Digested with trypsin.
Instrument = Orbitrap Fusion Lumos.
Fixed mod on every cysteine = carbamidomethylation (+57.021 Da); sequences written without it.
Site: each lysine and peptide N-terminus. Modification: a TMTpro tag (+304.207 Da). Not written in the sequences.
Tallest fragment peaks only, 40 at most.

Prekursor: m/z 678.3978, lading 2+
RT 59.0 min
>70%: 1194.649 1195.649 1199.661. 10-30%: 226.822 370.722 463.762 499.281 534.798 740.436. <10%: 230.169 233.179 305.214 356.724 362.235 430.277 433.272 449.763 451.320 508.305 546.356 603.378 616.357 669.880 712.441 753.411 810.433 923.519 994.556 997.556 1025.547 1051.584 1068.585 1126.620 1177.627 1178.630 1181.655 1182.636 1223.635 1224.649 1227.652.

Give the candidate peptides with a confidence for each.
GALGHWAAIR 0.99

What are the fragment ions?
305.214 cleaved tag, 362.235 b1, 370.722 b5++, 430.277 y4, 433.272 b2, 463.762 b6++, 499.281 b7++, 534.798 b8++, 546.356 b3, 603.378 b4, 616.357 y5, 669.880 p-NH3++, 712.441 a5, 740.436 b5, 753.411 y6, 810.433 y7, 923.519 y8, 994.556 y9, 997.556 b7, 1068.585 b8